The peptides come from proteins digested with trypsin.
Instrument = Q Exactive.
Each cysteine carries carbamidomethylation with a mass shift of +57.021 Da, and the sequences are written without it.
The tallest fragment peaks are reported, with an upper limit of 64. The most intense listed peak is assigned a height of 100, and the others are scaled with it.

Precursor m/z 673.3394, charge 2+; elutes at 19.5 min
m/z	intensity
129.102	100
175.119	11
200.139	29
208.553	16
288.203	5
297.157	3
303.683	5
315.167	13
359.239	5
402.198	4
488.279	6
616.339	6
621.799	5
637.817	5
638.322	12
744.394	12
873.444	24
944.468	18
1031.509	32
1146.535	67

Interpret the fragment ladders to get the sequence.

From precursor m/z 673.3394 and charge 2+, the neutral mass comes to 1344.664 Da.

Take water plus a proton (19.018) as the start and read the y series from the C-terminus:
y1 175.119: +156.101 = R
y2 288.203: +113.084 = L/I
y3 359.239: +71.036 = A
y4 488.279: +129.040 = E
y5 616.339: +128.060 = Q
y6 744.394: +128.055 = Q
y7 873.444: +129.050 = E
y8 944.468: +71.024 = A
y9 1031.509: +87.041 = S
y10 1146.535: +115.026 = D
End of the y ladder to MH+: 199.14 = a gap (could be A + K, in either order)

The b ladder begins at 1.007 (a proton) and is read from the N-terminus:
b2 200.139: +199.132 = a gap (could be A + K, in either order)
b3 315.167: +115.028 = D
b4 402.198: +87.031 = S

Partial sequence: {199.132}DSAEQQEALR. L = Leu or Ile.

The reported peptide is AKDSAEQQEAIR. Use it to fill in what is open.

AK accounts for the 199.132 gap (calc. 199.132).
Whole peptide: calculated 1344.663 Da, measured 1344.664.

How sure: very high, 99%
Peaks accounted for: y1 at 175.12, b2 at 200.14, y2 at 288.20, b3-H2O at 297.16, b3 at 315.17, y3 at 359.24, b4 at 402.20, y4 at 488.28, y5 at 616.34, y11++ at 637.82, y6 at 744.39, y7 at 873.44, y8 at 944.47, y9 at 1031.51, y10 at 1146.54